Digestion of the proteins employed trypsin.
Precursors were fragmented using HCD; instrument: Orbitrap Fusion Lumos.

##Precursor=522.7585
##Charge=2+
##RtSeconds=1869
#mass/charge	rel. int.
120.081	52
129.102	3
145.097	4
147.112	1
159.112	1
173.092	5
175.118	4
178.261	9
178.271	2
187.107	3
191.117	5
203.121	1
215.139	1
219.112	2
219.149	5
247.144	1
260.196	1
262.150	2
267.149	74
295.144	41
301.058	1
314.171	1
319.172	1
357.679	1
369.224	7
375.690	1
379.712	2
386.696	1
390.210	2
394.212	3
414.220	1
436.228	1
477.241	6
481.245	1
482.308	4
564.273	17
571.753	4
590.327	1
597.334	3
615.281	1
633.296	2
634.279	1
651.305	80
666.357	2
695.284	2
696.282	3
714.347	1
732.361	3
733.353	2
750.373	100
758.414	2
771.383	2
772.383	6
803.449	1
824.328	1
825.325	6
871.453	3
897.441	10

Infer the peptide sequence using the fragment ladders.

Converting the precursor at m/z 522.7585 (2+) to neutral mass gives 1043.502 Da.

y ions read from the C-terminal end; the starting point is water plus a proton (19.018):
y1 175.118: +156.100 = R
y2 262.150: +87.032 = S
y3 390.210: +128.060 = Q
y4 477.241: +87.031 = S
y5 564.273: +87.032 = S
y6 651.305: +87.032 = S
y7 750.373: +99.068 = V
y8 897.441: +147.068 = F
Whole peptide (MH+) minus the last y ion: 147.07 = F

Beginning at a proton (1.007), read the b ions from the N-terminus:
b2 295.144: +294.137 = a gap consistent with F + F
b3 394.212: +99.068 = V
b4 481.245: +87.033 = S

FFVSSSQSR is the matched peptide, and its calculated mass is 1043.504 Da.

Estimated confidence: high, 99%
Peak labels:
Imm-F: 120.081
internal-VS-CO: 159.112
y1: 175.118
internal-VS: 187.107
internal-FV-CO: 219.149
internal-FV: 247.144
y2: 262.150
a2: 267.149
b2: 295.144
y7^2: 375.690
y3: 390.210
b3: 394.212
y4: 477.241
b4: 481.245
y5: 564.273
y6-H2O: 633.296
y6-NH3: 634.279
y6: 651.305
y7-H2O: 732.361
y7-NH3: 733.353
y7: 750.373
y8: 897.441